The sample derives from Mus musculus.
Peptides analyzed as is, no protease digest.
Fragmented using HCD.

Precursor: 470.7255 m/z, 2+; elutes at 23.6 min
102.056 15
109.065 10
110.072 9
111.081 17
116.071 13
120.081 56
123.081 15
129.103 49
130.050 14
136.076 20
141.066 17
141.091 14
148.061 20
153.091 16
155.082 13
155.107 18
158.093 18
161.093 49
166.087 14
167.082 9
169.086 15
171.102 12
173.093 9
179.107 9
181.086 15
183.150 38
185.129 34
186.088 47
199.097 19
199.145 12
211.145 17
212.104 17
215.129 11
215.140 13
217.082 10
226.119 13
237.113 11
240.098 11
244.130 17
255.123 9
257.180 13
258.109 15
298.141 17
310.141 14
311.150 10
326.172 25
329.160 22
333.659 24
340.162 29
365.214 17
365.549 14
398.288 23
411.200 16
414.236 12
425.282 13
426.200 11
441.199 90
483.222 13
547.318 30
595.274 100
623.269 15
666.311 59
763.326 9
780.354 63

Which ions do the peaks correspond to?
y(2) at 161.093, b(2) at 211.145, b(3) at 326.172, b(4) at 441.199, b(6) at 595.274, b(7) at 666.311, b(8) at 780.354, y(3)-NH3 at 258.109, y(6)-NH3 at 483.222, b(8)-NH3 at 763.326, a(2) at 183.150, internal PGA at 226.119, internal PGAN at 340.162, internal PGANA at 411.200

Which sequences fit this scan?
PLDDPGANAA
Reliability: near certain, 99%

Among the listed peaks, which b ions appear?
b2, b3, b4, b6, b7 and b8.

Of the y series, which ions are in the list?
y2.

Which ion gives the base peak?
The m/z 595.274 peak is b(6), meaning the first 6 residues (PLDDPG), charge 1+.